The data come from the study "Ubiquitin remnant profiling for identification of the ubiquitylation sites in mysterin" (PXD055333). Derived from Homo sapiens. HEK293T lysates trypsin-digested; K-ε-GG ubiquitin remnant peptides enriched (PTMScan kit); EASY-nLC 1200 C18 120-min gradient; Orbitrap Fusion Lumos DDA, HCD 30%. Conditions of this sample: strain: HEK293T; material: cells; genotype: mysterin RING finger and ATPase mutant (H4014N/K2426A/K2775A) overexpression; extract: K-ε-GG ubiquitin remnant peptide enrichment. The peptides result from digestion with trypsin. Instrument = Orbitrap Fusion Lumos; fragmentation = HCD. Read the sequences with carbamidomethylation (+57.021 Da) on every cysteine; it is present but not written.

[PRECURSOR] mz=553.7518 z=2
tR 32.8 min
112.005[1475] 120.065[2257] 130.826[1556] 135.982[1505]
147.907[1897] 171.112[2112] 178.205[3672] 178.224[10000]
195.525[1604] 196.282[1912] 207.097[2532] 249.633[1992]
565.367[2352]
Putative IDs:
1) IGEDNEK(gg)ST: 0.90
Molecular formula: C43H71N13O21
Mass error: +0.3 ppm
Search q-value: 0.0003
Organism: Homo sapiens
Neutral mass: 1105.489 Da
Stretches of unproven order: I1-G2, E3-K7
Peak labels: 120.07 y1 | 171.11 b2 | 207.10 y2